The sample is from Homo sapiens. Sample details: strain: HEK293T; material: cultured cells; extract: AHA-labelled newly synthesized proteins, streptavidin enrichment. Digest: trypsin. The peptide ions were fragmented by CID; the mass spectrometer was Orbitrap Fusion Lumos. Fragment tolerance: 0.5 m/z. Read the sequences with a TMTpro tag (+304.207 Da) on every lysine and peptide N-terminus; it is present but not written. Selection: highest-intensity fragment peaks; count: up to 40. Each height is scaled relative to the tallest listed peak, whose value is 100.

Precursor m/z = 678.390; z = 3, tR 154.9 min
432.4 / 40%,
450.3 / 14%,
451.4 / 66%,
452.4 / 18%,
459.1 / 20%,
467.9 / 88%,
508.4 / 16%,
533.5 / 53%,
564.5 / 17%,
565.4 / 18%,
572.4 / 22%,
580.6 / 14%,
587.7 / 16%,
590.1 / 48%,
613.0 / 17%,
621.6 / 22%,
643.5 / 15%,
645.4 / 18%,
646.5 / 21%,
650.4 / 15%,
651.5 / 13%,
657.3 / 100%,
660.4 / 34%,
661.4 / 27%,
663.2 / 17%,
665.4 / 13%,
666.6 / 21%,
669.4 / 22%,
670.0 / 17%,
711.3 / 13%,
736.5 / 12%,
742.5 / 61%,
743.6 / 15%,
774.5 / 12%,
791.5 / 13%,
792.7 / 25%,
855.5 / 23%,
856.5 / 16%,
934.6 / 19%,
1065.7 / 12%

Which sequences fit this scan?
1) LSSSLAAMLIGILHM(+15.99)R [99%]

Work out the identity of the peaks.
y3 459.1
y4 572.4
y6 742.5
y7 855.5
y11^2 621.6
b5 792.7
b6^2 432.4
b7 934.6
b7^2 467.9
b8 1065.7
b8^2 533.5
b9^2 590.1
b10^2 646.5
b5-18 774.5
a3 564.5
y6 13C 743.6

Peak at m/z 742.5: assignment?
Assignment for m/z 742.5: y6, i.e. the last 6 residues (GILHMR), charge 1+.

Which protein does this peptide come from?
Testis-expressed protein 10 (TEX10, Q9NXF1), residues 645 to 660.

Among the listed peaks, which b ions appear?
b5, b6, b7, b8, b9 and b10.